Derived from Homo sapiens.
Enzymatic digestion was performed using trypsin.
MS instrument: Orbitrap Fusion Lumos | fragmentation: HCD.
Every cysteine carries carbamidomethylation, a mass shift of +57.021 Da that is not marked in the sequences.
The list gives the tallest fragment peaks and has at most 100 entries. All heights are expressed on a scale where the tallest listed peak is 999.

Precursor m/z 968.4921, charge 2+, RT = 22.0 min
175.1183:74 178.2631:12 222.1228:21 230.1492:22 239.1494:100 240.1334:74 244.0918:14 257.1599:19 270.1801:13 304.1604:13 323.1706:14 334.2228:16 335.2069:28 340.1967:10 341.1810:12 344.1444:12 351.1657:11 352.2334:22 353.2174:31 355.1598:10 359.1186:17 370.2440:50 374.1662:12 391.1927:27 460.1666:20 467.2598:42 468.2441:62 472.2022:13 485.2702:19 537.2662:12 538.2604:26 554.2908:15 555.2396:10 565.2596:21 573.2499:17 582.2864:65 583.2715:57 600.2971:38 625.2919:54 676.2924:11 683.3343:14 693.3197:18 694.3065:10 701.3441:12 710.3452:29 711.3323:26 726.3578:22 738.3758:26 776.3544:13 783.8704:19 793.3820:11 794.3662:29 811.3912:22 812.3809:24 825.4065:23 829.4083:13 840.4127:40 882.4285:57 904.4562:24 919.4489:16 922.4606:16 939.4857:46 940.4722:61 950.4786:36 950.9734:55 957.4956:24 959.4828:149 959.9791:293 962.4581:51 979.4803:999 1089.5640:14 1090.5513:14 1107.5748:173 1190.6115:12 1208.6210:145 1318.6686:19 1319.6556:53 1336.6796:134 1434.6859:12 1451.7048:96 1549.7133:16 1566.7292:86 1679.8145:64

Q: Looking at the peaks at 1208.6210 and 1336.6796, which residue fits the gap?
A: Difference 128.0586, in line with glutamine (Q) (residue mass 128.0586).

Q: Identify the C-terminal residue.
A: R = arginine.

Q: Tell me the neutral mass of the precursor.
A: Result 1934.970 Da; calc: (m/z − 1.00728) × 2.

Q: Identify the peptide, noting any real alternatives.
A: QKLDDQTKPGSLSFSER - 99%

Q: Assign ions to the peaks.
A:
- 175.1183: y1
- 304.1604: y2
- 391.1927: y3
- 538.2604: y4
- 625.2919: y5
- 738.3758: y6
- 825.4065: y7
- 882.4285: y8
- 979.4803: y9
- 1107.5748: y10
- 554.2908: y10 2+
- 1208.6210: y11
- 1336.6796: y12
- 1451.7048: y13
- 726.3578: y13 2+
- 1566.7292: y14
- 783.8704: y14 2+
- 1679.8145: y15
- 840.4127: y15 2+
- 904.4562: y16 2+
- 257.1599: b2
- 370.2440: b3
- 485.2702: b4
- 600.2971: b5
- 829.4083: b7
- 957.4956: b8
- 374.1662: y3-NH3
- 962.4581: y9-NH3
- 1089.5640: y10-H2O
- 1090.5513: y10-NH3
- 1190.6115: y11-H2O
- 1318.6686: y12-H2O
- 1319.6556: y12-NH3
- 1434.6859: y13-NH3
- 1549.7133: y14-NH3
- 239.1494: b2-H2O
- 240.1334: b2-NH3
- 352.2334: b3-H2O
- 353.2174: b3-NH3
- 467.2598: b4-H2O
- 468.2441: b4-NH3
- 582.2864: b5-H2O
- 583.2715: b5-NH3
- 710.3452: b6-H2O
- 711.3323: b6-NH3
- 811.3912: b7-H2O
- 812.3809: b7-NH3
- 939.4857: b8-H2O
- 940.4722: b8-NH3
- 959.4828: p-H2O 2+
- 959.9791: p-NH3 2+
- 230.1492: int. TK
- 244.0918: int. DQ
- 344.1444: int. LDD
- 359.1186: int. DDQ
- 460.1666: int. DDQT
- 472.2022: int. LDDQ

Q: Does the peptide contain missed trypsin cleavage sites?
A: No cut occurred after K2, so the count is 1.

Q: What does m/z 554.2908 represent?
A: m/z: 554.2908 | Ion: y10 2+ | Description: the last 10 residues (KPGSLSFSER), charge 2+

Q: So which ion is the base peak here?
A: At m/z 979.4803: y9, corresponding to the last 9 residues (PGSLSFSER), charge 1+.

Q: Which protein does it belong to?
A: Runt-related transcription factor 1 (RUNX1, Q01196), residues 181 to 197.